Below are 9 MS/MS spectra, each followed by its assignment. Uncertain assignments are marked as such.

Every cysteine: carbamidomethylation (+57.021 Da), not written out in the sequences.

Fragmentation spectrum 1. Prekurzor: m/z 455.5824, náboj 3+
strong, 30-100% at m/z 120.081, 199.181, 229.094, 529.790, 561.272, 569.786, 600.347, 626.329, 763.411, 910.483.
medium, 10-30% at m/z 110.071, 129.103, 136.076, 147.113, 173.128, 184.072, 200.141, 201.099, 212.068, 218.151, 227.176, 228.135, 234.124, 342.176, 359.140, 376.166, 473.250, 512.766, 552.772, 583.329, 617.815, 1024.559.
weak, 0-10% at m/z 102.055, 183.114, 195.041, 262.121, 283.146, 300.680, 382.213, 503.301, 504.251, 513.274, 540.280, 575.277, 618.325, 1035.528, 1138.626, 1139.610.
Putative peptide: LLNNFYPREAK (very high, 99%)
PTMs: none; Precursor error: +0.4 ppm; Intensity explained: 77%
Fragment annotation: 147.113 y1 +K | 218.151 y2 +A | 503.301 y4 +RE | 600.347 y5 +P | 300.680 y5++ | 763.411 y6 +Y | 382.213 y6++ | 910.483 y7 +F | 512.766 y8++ +N | 569.786 y9++ +N | 626.329 y10++ +L | 227.176 b2 +LL | 129.103 y1-H2O | 200.141 y2-H2O | 583.329 y5-NH3 | 504.251 y8-NH3++ | 561.272 y9-NH3++ | 617.815 y10-NH3++ | 199.181 a2 | 201.099 internal-NN-CO | 228.135 internal-LN | 229.094 internal-NN | 234.124 internal-NF-CO | 262.121 internal-NF | 342.176 internal-LNN | 376.166 internal-NNF | 102.055 E immonium | 120.081 F immonium | 136.076 Y immonium

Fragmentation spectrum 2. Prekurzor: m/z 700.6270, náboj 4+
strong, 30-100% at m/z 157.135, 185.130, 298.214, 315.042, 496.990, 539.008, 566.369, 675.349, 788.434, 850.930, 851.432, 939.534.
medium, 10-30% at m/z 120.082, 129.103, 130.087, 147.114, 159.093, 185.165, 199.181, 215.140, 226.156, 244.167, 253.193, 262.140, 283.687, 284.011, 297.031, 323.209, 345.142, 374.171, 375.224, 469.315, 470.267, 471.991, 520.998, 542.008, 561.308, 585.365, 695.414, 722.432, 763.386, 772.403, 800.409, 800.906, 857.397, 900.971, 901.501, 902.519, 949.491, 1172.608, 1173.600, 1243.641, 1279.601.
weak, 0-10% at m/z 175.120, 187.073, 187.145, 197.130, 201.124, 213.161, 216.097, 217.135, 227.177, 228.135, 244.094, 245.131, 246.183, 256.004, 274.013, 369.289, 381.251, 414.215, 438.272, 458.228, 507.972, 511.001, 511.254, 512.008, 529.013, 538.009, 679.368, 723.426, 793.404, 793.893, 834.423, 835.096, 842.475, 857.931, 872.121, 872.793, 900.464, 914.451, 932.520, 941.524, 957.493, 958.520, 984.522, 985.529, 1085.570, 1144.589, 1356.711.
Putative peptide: (carb)-FAGVERLALVTGGEIASTFDHPELVK (high, 90%)
PTMs: carbamylation on the N-terminus; Precursor error: +6.6 ppm; Intensity explained: 16%; From protein: T-complex protein 1 subunit beta (CCT2, P78371)
Fragment annotation: 147.114 y1 +K | 246.183 y2 +V | 585.365 y5 +PEL | 984.522 y8 +FDH | 1085.570 y9 +T | 1172.608 y10 +S | 1243.641 y11 +A | 800.409 y15++ | 850.930 y16++ +T | 900.464 y17++ +V | 129.103 y1-H2O | 130.087 y1-NH3 | 763.386 y14-NH3++ | 120.082 F immonium | 800.906 y15++ iso1 | 851.432 y16++ iso1

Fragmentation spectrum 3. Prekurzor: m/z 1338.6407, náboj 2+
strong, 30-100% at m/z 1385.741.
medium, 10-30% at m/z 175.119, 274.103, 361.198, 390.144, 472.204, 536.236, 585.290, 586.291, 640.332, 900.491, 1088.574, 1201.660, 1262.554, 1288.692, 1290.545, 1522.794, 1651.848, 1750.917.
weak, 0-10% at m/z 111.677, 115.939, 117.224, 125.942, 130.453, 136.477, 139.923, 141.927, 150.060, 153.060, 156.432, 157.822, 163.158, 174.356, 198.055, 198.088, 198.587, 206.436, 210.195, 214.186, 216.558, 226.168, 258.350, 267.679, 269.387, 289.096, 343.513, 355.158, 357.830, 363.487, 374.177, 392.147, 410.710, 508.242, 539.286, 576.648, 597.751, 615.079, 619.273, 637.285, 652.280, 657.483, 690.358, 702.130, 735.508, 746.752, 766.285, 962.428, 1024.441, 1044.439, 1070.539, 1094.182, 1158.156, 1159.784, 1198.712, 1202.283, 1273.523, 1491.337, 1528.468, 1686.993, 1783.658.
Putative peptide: SGEVYTCQVEHPSLTSPLTVEWR at M+1 (high, 90%)
PTMs: only the fixed ones; Intensity explained: 57%
Fragment annotation: 175.119 y1 +R | 361.198 y2 +W | 690.358 y5 +TVE | 900.491 y7 +PL | 1088.574 y9 +TS | 1201.660 y10 +L | 1288.692 y11 +S | 1385.741 y12 +P | 1522.794 y13 +H | 1651.848 y14 +E | 1750.917 y15 +V | 1070.539 y18++ +TCQ | 274.103 b3 +SGE | 536.236 b5 +VY | 637.285 b6 +T | 1024.441 b9 +CQV | 1290.545 b11 +EH | 355.158 b4-H2O | 619.273 b6-H2O | 1273.523 b11-NH3 | 508.242 a5 | 1262.554 a11 | 289.096 internal-CQ | 390.144 internal-TCQ

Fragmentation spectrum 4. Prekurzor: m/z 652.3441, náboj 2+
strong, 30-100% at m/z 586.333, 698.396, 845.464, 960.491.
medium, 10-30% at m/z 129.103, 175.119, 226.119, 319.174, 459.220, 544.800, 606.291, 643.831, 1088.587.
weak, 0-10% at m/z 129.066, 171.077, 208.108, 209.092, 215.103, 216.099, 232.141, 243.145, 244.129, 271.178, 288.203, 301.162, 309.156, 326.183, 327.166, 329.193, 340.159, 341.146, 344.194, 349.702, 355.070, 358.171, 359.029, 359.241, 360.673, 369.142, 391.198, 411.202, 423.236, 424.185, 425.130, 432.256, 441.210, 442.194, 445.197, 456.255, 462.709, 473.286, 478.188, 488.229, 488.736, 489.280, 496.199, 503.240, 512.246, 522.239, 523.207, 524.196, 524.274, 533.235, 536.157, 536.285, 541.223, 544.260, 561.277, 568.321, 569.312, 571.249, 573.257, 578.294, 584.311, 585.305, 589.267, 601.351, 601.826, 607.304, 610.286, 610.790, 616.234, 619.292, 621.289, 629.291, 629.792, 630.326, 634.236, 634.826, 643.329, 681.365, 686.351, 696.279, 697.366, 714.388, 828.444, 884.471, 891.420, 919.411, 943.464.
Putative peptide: TNKDFPQNAIR (very high, 99%)
PTMs: none; Precursor error: +4.3 ppm; Intensity explained: 61%; From protein: Thioredoxin-related transmembrane protein 1 (TMX1, Q9H3N1)
Fragment annotation: 175.119 y1 +R | 288.203 y2 +I | 359.241 y3 +A | 473.286 y4 +N | 698.396 y6 +PQ | 349.702 y6++ | 845.464 y7 +F | 423.236 y7++ | 960.491 y8 +D | 1088.587 y9 +K | 544.800 y9++ | 216.099 b2 +TN | 344.194 b3 +K | 459.220 b4 +D | 606.291 b5 +F | 271.178 y2-NH3 | 456.255 y4-NH3 | 584.311 y5-NH3 | 681.365 y6-NH3 | 828.444 y7-NH3 | 943.464 y8-NH3 | 536.285 y9-NH3++ | 326.183 b3-H2O | 327.166 b3-NH3 | 441.210 b4-H2O | 442.194 b4-NH3 | 589.267 b5-NH3 | 578.294 a5 | 643.831 p-NH3++ | 226.119 internal-PQ | 243.145 internal-NK | 244.129 internal-KD | 358.171 internal-NKD | 391.198 internal-KDF | 411.202 internal-PQNA

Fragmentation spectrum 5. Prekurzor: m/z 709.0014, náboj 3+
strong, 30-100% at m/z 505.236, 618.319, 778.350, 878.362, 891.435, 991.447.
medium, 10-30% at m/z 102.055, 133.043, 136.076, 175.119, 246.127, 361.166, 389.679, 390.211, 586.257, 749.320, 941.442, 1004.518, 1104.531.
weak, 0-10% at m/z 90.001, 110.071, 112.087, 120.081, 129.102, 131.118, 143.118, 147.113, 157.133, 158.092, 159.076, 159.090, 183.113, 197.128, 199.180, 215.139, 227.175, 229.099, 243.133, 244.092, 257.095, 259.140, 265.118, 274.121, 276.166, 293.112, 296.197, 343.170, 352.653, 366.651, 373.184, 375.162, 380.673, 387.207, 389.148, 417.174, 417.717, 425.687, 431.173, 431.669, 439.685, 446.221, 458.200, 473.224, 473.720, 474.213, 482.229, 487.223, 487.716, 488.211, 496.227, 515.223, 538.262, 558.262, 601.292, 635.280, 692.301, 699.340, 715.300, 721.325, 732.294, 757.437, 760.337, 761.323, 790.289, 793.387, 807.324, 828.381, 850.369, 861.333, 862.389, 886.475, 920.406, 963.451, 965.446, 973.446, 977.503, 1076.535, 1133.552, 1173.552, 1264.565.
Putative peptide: NKADRDQYELLCLDNTR at M+1 (low, 55%) / N(deam)KADRDQYELLCLDNTR (very low, 35%)
From protein: Serotransferrin (TF, P02787)
Fragment annotation, assuming the first: 175.119 y1 +R | 276.166 y2 +T | 390.211 y3 +N | 505.236 y4 +D | 618.319 y5 +L | 778.350 y6 +C | 389.679 y6++ | 891.435 y7 +L | 446.221 y7++ | 1004.518 y8 +L | 1133.552 y9 +E | 941.442 y15++ | 158.092 y1-NH3 | 259.140 y2-NH3 | 373.184 y3-NH3 | 487.223 y4-H2O | 488.211 y4-NH3 | 601.292 y5-NH3 | 760.337 y6-H2O | 761.323 y6-NH3 | 380.673 y6-H2O++ | 973.446 b8-H2O | 487.716 b8-NH3++ | 199.180 internal-LL-CO | 215.139 internal-EL-CO | 227.175 internal-LL | 243.133 internal-EL | 244.092 internal-DQ | 246.127 internal-LC-CO | 265.118 internal-YE-CO | 274.121 internal-LC | 293.112 internal-YE | 343.170 internal-ADR | 387.207 internal-LLC | 389.148 internal-CLD | 458.200 internal-ADRD | 515.223 internal-DRDQ | 102.055 E immonium | 112.087 R-NH3 immonium | 133.043 C(cam) immonium | 136.076 Y immonium

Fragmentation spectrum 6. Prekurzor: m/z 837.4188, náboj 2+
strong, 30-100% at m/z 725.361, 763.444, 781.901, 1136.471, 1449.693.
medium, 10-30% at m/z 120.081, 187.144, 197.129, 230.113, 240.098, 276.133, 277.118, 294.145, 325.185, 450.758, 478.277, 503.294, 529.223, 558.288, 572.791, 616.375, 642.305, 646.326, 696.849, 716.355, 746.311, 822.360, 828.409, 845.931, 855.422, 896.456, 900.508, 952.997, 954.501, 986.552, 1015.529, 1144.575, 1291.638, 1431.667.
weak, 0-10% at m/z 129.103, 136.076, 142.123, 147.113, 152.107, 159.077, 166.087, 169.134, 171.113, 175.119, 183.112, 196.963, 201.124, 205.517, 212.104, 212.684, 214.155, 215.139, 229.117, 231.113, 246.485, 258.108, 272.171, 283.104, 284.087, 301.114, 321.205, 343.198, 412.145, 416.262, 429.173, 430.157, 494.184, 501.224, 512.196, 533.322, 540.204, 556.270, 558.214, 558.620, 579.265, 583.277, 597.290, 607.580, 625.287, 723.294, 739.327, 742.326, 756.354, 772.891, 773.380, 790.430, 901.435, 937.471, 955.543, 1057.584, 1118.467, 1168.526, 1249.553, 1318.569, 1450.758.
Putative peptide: (pyro)-QLGTFEDHFLSLQR (very high, 99%)
PTMs: cyclisation to pyroglutamate on the N-terminus; Precursor error: +1.3 ppm; Intensity explained: 44%; From protein: Epidermal growth factor receptor (EGFR, P00533)
Fragment annotation: 175.119 y1 +R | 416.262 y3 +LQ | 503.294 y4 +S | 616.375 y5 +L | 763.444 y6 +F | 900.508 y7 +H | 450.758 y7++ | 1015.529 y8 +D | 1144.575 y9 +E | 572.791 y9++ | 1291.638 y10 +F | 646.326 y10++ | 696.849 y11++ +T | 725.361 y12++ +G | 781.901 y13++ +L | 716.355 y12-H2O++ | 772.891 y13-H2O++ | 773.380 y13-NH3++ | 197.129 a2 | 828.409 p-H2O++ | 159.077 internal-GT | 171.113 internal-LG | 183.112 internal-LS-H2O | 201.124 internal-LS | 277.118 internal-FE | 120.081 F immonium

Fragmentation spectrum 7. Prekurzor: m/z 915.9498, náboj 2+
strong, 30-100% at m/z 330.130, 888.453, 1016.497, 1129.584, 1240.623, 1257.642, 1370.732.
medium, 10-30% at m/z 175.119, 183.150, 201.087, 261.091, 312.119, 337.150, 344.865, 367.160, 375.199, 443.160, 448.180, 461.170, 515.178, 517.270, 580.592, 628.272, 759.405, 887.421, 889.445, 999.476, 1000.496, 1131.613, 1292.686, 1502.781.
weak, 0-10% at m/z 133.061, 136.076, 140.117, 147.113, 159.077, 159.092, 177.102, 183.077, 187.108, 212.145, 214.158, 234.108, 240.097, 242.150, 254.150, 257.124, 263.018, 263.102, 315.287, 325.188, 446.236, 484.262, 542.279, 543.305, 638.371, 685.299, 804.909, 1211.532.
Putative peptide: EAEMIQLQEELAAAER (very high, 99%)
PTMs: none; Precursor error: +1.2 ppm; Intensity explained: 60%; From protein: Myosin-9 (MYH9, P35579)
Fragment annotation: 175.119 y1 +R | 375.199 y3 +AE | 446.236 y4 +A | 517.270 y5 +A | 759.405 y7 +EL | 888.453 y8 +E | 1016.497 y9 +Q | 1129.584 y10 +L | 1257.642 y11 +Q | 1370.732 y12 +I | 201.087 b2 +EA | 330.130 b3 +E | 461.170 b4 +M | 999.476 y9-NH3 | 1240.623 y11-NH3 | 183.077 b2-H2O | 312.119 b3-H2O | 443.160 b4-H2O | 242.150 internal-IQ | 261.091 internal-EM

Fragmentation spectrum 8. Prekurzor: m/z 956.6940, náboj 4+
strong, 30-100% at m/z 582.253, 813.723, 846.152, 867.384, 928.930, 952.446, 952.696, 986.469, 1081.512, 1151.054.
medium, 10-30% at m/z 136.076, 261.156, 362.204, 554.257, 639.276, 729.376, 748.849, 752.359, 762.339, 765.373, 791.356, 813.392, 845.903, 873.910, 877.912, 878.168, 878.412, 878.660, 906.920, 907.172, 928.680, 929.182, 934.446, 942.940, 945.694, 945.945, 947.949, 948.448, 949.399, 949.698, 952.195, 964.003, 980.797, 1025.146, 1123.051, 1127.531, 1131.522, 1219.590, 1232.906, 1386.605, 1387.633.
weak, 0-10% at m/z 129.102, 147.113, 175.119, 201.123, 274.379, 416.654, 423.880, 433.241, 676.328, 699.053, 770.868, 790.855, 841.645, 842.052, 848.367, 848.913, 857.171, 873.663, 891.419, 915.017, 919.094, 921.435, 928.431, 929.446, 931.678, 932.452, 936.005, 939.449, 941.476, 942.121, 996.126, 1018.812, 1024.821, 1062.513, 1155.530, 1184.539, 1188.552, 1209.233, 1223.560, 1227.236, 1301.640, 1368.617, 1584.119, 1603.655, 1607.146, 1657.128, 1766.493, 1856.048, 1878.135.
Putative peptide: ISDEHGIDPTGTYHGDSDLQLDRISVYYNEATGGK (very high, 99%)
PTMs: none; Precursor error: -3.7 ppm; Intensity explained: 62%; From protein: Tubulin beta chain (TUBB, P07437)
Fragment annotation: 147.113 y1 +K | 261.156 y3 +GG | 362.204 y4 +T | 433.241 y5 +A | 676.328 y7 +NE | 1188.552 y11 | 1301.640 y12 +I | 729.376 y13++ +R | 964.003 y17++ | 1151.054 y21++ | 1219.590 y22++ +H | 813.392 y22+++ | 986.469 y27+++ | 1024.821 y28+++ +D | 1062.513 y29+++ +I | 1081.512 y30+++ +G | 877.912 y32++++ +EH | 928.431 y34++++ +SD | 201.123 b2 +IS | 582.253 b5 +DEH | 639.276 b6 +G | 752.359 b7 +I | 867.384 b8 +D | 1223.560 b12 | 1386.605 b13 +Y | 762.339 b14++ +H | 790.855 b15++ +G | 848.367 b16++ +D | 949.399 b18++ +SD | 129.102 y1-H2O | 1368.617 b13-H2O | 554.257 a5 | 952.195 p-H2O++++ | 952.446 p-NH3++++ | 136.076 Y immonium | 791.356 b15++ iso1 | 813.723 y22+++ iso1 | 878.168 y32++++ iso1 | 878.412 y32++++ iso2 | 878.660 y32++++ iso3 | 928.680 y34++++ iso1 | 928.930 y34++++ iso2 | 929.182 y34++++ iso3 | 952.696 p-NH3++++ iso1 | 1025.146 y28+++ iso1

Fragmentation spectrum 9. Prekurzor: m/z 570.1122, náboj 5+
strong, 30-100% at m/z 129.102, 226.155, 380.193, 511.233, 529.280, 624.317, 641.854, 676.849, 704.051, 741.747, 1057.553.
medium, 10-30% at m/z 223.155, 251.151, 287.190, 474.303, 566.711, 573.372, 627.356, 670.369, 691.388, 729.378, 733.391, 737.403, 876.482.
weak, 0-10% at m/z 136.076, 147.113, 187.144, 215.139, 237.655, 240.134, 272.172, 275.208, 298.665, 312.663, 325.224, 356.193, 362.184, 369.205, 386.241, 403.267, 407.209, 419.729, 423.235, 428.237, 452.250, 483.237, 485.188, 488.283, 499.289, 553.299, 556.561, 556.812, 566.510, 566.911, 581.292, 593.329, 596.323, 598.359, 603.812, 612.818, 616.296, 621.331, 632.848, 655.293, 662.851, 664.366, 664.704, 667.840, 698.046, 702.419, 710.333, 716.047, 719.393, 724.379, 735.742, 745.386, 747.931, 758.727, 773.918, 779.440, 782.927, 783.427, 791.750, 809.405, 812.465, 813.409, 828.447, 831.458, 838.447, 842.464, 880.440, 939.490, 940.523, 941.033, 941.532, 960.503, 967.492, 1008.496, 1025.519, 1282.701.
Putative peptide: HIEMILTEKEQIVPKPEEEVAQKK (very high, 99%)
PTMs: none; Precursor error: -0.5 ppm; Intensity explained: 87%; From protein: Large ribosomal subunit protein uL22 (RPL17, P18621)
Fragment annotation: 147.113 y1 +K | 275.208 y2 +K | 403.267 y3 +Q | 474.303 y4 +A | 237.655 y4++ | 573.372 y5 +V | 287.190 y5++ | 702.419 y6 +E | 831.458 y7 +E | 960.503 y8 +E | 1057.553 y9 +P | 529.280 y9++ | 593.329 y10++ +K | 1282.701 y11 +P | 641.854 y11++ | 428.237 y11+++ | 691.388 y12++ +V | 747.931 y13++ +I | 876.482 y15++ +EQ | 940.523 y16++ +K | 627.356 y16+++ | 670.369 y17+++ +E | 704.051 y18+++ +T | 741.747 y19+++ +L | 779.440 y20+++ +I | 251.151 b2 +HI | 380.193 b3 +E | 511.233 b4 +M | 624.317 b5 +I | 312.663 b5++ | 737.403 b6 +L | 369.205 b6++ | 838.447 b7 +T | 419.729 b7++ | 967.492 b8 +E | 612.818 b10++ +KE | 676.849 b11++ +Q | 733.391 b12++ +I | 782.927 b13++ +V | 758.727 b19+++ | 791.750 b20+++ +V | 129.102 y1-H2O | 386.241 y3-NH3 | 632.848 y11-H2O++ | 362.184 b3-H2O | 719.393 b6-H2O | 603.812 b10-H2O++ | 667.840 b11-H2O++ | 724.379 b12-H2O++ | 773.918 b13-H2O++ | 223.155 a2 | 483.237 a4 | 596.323 a5 | 566.510 p-H2O^5 | 566.711 p-NH3^5 | 187.144 internal-LT-CO | 215.139 internal-LT | 226.155 internal-PK | 325.224 internal-VPK | 452.250 internal-PKPE | 485.188 internal-PEEE | 499.289 internal-KEQI | 581.292 internal-PKPEE | 655.293 internal-PEEEVA | 710.333 internal-PKPEEE | 566.911 p-NH3^5 iso1 | 783.427 b13++ iso1 | 941.033 y16++ iso1 | 941.532 y16++ iso2

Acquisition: organism=Homo sapiens. For these spectra the fragmentation method was HCD.